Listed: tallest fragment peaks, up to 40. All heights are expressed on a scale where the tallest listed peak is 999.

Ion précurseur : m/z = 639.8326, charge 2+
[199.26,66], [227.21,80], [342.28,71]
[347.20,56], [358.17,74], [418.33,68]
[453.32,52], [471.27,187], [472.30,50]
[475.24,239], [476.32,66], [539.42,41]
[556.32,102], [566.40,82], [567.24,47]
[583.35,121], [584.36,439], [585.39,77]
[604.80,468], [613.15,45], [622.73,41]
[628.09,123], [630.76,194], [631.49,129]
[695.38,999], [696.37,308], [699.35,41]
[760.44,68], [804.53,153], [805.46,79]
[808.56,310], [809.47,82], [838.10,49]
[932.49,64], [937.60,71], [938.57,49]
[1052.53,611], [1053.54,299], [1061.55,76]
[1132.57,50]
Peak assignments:
ion	m/z
y7	695.38
y10	1052.53
b5	584.36
y8	808.56
y7 13C	696.37
y10 13C	1053.54
y5	475.24
prec-H2O++	630.76
b4	471.27
b7	804.53
y11++	583.35
a5	556.32
b5-H2O	566.40
y8 13C	809.47
b2	227.21
b7 13C	805.46
b5 13C	585.39
b10	1061.55
y9	937.60
b3	342.28
y4	418.33
a2	199.26
y5 13C	476.32
b9	932.49
y3	347.20
b4-H2O	453.32
b11	1132.57
b4 13C	472.30
y9 13C	938.57
Plausible peptides:
1. LLDEIGYGAEAK	0.99
Mods: none
Molecular formula: C57H91N13O20
Monoisotopic mass: 1277.6503 Da
Precursor mass error: +0.2 ppm
Intensity explained: 82%
Bonds covered: 10 of 11
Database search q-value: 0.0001
Residues whose order the peaks leave open: G6-Y7

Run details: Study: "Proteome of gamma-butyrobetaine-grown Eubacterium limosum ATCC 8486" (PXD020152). Material from Eubacterium limosum was analysed. Cleaved with trypsin. The peptides were measured on Orbitrap Fusion. Fragment tolerance: 0.5 m/z.